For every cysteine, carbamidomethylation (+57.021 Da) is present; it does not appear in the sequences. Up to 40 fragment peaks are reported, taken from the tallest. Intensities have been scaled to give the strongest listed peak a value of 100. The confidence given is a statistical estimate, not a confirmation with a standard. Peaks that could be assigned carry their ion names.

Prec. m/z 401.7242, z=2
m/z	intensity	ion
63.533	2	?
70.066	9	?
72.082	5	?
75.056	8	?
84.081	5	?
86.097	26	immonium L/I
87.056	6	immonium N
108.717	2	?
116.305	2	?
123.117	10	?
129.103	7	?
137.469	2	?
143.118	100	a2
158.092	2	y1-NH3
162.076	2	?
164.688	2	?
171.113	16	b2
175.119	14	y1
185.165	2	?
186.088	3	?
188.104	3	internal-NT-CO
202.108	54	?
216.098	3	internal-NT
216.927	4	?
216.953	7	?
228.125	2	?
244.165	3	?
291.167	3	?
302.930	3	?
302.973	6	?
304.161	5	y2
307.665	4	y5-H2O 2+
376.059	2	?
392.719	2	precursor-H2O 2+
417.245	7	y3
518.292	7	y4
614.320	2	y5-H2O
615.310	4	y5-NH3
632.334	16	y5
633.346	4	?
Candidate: GINTLER
Reliability: very high
Close rivals: none
Molecular formula: C33H59N11O12; Calculated monoisotopic mass: 801.4345 Da; Cleavages seen: 5 of 6; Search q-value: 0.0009; Protein: Kinesin-like protein KIF11 (KIF11, P52732); Residues the ladder does not order: G1-I2

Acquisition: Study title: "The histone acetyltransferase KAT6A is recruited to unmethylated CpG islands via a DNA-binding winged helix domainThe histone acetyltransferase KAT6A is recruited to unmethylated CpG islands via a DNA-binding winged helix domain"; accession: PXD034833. The biological source of the sample is Homo sapiens. The digest was prepared with trypsin. Tandem mass spectra were obtained on Q Exactive HF by means of HCD fragmentation.